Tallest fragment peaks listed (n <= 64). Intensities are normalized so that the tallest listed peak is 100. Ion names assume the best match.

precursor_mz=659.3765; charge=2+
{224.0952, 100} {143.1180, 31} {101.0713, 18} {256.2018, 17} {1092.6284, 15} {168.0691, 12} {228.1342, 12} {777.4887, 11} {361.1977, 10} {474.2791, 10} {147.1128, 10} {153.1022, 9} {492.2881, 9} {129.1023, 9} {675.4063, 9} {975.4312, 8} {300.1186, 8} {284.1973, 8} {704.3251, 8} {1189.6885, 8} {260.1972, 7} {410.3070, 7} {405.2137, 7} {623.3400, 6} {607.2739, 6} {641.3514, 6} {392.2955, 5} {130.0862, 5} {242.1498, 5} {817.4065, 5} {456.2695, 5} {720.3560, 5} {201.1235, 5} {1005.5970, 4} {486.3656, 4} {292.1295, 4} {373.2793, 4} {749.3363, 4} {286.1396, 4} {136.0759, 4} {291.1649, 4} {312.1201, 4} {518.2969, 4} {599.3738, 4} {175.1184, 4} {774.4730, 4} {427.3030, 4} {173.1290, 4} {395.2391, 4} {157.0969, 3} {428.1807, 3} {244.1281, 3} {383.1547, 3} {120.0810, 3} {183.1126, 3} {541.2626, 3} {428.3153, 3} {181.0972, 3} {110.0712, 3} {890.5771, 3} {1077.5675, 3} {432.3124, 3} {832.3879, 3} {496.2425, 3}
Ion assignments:
- 147.1128: y1 +K
- 260.1972: y2 +L
- 373.2793: y3 +I
- 486.3656: y4 +I
- 777.4887: y6 +YQ
- 890.5771: y7 +L
- 1005.5970: y8 +D
- 1092.6284: y9 +S
- 1189.6885: y10 +P
- 428.1807: b4
- 541.2626: b5 +L
- 704.3251: b6 +Y
- 832.3879: b7 +Q
- 129.1023: y1-H2O
- 130.0862: y1-NH3
- 101.0713: a1
- 300.1186: internal-PSD
- 405.2137: internal-LYQ
- 518.2969: internal-LYQI
- 136.0759: Y immonium
Peptide call: [+57.0215]-APSDLYQIILK
Estimated probability: 0.90
Share of listed intensity explained: 27% | Backbone bonds with an ion: 10 of 10 | Neutral mass: 1316.738 Da

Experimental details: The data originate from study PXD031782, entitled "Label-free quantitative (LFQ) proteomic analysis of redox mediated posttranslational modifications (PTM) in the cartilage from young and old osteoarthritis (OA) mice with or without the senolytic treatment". Sampled organism(s): Mus musculus. Proteins were proteolysed with trypsin. Acquisition instrument: Q Exactive HF.